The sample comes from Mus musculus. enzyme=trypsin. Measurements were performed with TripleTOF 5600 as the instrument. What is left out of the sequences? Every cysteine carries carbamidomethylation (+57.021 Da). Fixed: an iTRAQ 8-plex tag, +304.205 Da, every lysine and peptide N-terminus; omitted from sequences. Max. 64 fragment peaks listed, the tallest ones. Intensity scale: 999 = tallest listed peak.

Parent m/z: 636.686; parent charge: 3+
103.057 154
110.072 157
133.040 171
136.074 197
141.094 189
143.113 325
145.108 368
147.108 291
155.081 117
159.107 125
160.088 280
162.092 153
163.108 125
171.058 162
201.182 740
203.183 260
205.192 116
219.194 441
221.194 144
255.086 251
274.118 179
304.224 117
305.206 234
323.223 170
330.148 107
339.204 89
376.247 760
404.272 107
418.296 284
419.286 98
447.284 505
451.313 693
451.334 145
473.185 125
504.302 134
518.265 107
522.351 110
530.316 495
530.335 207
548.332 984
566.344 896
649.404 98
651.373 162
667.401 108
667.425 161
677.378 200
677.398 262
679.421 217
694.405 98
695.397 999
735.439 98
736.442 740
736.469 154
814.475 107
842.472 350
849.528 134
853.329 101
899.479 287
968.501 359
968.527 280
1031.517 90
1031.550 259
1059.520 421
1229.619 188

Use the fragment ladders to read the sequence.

Charge 3+ and m/z 636.686 put the neutral mass of the precursor at 1907.036 Da.

Take water plus a proton (19.018) as the start and read the y series from the C-terminus:
y1 451.313: +432.295 = K(+304.21)
y2 566.344: +115.031 = D
y3 679.421: +113.077 = L/I
y4 736.442: +57.021 = G
y5 849.528: +113.086 = L/I
Gap from the last y ion to MH+: 1058.52 = residues not identified by this step

b ions: N-terminus first, starting mass one proton (1.007):
b1 376.247: +375.240 = A with the terminal +304.21
b2 447.284: +71.037 = A
b3 548.332: +101.048 = T
b4 695.397: +147.065 = F
b5 842.472: +147.075 = F
b6 899.479: +57.007 = G
b7 1059.520: +160.041 = C(+57.02)
b9 1229.619: +170.099 = possibly A + V, or G + L/I (order not shown)
Whole peptide (MH+, less water) minus the last b ion: 660.41 = residues not identified by this step

The peptide matched here is AATFFGCIGIDK; its mass is calculated as 1907.044 Da. The mass differences alone cannot distinguish L from I.

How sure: high
Assignments: {"695.397": "b4", "548.332": "b3", "566.344": "y2", "376.247": "b1", "736.442": "y4", "451.313": "y1", "447.284": "b2", "530.316": "b3-H2O", "1059.520": "b7", "842.472": "b5", "899.479": "b6", "677.398": "b4-H2O", "679.421": "y3", "1229.619": "b9", "274.118": "int CI", "133.040": "immonium C(cam)", "849.528": "y5", "667.401": "a4", "814.475": "a5", "419.286": "a2", "1031.517": "a7"}